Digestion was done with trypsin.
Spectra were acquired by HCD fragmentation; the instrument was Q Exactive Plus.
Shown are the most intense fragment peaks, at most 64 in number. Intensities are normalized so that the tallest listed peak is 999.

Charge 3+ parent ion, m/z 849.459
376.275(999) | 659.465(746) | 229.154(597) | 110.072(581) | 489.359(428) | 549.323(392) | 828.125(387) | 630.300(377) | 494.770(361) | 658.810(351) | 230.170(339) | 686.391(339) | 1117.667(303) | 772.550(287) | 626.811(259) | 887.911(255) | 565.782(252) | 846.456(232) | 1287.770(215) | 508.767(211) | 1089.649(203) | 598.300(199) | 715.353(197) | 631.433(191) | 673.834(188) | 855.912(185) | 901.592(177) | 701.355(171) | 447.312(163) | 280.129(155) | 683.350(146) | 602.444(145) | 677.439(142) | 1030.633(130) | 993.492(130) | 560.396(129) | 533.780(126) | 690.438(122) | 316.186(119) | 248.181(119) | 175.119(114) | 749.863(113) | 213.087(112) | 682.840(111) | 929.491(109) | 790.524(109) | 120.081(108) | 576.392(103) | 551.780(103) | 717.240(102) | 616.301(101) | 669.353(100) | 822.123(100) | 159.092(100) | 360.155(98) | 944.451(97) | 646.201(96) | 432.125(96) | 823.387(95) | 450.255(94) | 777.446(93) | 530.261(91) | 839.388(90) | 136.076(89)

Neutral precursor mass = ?
By the relation M = (m/z − 1.00728) × 3, M is 2545.355 Da.

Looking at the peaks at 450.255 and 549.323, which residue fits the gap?
The spacing comes out at 99.068. That corresponds to valine (V), residue mass 99.068.

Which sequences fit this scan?
  [+229.1629]-GYVPAEM[+15.9949]HEGLSEEIGLIK[+229.1629] - 0.99

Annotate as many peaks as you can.
376.275 [y1], 489.359 [y2], 602.444 [y3], 659.465 [y4], 772.550 [y5], 901.592 [y6], 1030.633 [y7], 1117.667 [y8], 1287.770 [y10], 777.446 [y12++], 450.255 [b2], 549.323 [b3], 846.456 [b6], 993.492 [b7], 565.782 [b8++], 630.300 [b9++], 658.810 [b10++], 715.353 [b11++], 823.387 [b13++], 887.911 [b14++], 944.451 [b15++], 929.491 [b7-CH4SO], 749.863 [b12-H2O++], 828.125 [precursor-CH4SO+++], 110.072 [imm H], 136.076 [imm Y], 230.170 [cleaved tag]

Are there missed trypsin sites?
No.